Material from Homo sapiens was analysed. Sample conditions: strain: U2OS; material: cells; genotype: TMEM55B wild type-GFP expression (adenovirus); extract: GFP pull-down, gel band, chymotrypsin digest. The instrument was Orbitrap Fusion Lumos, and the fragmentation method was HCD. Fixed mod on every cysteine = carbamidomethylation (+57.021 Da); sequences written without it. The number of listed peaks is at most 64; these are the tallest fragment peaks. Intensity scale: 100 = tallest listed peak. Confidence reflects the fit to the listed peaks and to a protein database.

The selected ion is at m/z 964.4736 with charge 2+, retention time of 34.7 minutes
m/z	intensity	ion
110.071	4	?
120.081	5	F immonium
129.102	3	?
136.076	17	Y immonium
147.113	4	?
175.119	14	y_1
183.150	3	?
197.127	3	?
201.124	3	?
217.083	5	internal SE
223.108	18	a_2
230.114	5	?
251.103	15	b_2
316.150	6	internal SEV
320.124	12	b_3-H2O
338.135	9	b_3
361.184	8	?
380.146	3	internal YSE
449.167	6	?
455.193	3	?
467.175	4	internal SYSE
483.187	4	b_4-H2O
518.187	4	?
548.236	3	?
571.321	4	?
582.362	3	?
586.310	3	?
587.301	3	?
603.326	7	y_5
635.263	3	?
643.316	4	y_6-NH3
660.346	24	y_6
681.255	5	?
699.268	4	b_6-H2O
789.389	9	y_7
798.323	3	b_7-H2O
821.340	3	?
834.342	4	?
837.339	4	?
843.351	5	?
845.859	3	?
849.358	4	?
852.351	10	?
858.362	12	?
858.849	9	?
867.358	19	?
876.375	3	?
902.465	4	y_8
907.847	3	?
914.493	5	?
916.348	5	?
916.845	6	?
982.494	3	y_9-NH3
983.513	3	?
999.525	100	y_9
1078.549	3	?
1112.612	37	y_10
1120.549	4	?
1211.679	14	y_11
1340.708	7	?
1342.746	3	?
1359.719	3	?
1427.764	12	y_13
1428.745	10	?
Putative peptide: SYSYSEVLPIEGPPSFR (prob. 99%)
Error: -1.9 ppm | Matched intensity: 63% | Backbone bonds with an ion: 11 of 16 | From protein: RAB6A-GEF complex partner protein 2 (RGP1, Q92546) | Species: Homo sapiens | Measured neutral mass: 1926.933 Da